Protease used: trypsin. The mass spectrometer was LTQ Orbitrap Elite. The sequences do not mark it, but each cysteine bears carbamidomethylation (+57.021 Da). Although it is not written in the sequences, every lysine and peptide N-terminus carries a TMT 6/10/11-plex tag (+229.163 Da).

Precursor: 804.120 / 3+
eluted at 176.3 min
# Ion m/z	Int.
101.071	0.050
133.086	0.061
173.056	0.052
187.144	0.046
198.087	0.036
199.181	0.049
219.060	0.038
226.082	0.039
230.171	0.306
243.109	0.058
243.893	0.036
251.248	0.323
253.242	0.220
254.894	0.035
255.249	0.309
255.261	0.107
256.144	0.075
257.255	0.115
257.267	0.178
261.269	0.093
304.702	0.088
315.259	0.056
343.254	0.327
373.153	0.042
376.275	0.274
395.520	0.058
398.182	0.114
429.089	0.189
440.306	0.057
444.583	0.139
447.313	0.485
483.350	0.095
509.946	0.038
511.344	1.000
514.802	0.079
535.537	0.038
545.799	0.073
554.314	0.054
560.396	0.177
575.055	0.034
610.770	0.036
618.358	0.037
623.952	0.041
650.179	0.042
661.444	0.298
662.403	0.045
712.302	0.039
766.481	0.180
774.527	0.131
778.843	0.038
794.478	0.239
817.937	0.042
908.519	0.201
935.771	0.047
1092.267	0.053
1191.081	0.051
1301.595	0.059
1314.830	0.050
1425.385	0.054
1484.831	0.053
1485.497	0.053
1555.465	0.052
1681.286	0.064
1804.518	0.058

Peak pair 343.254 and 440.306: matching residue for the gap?
Gap of 97.052 observed, consistent with residue mass 97.053 for proline (P).

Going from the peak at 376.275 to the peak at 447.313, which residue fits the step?
Delta = 71.038; match: alanine (A) (residue mass 71.037).

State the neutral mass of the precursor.
The value is 2409.338 Da, the product of (m/z − 1.00728) and 3.

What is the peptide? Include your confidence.
LPAPWNQADGDELLTLAK
Confidence in the match: 99%

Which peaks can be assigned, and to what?
- 101.071: Imm-Q
- 173.056: internal DG
- 230.171: tag ion
- 243.109: internal NQ
- 315.259: a1
- 343.254: b1
- 376.275: y1
- 398.182: internal PWN
- 440.306: b2
- 447.313: y2
- 483.350: a3
- 511.344: b3
- 560.396: y3
- 661.444: y4
- 712.302: internal PWNQAD
- 766.481: a5
- 774.527: y5
- 794.478: b5
- 908.519: b6

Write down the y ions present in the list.
y1, y2, y3, y4 and y5.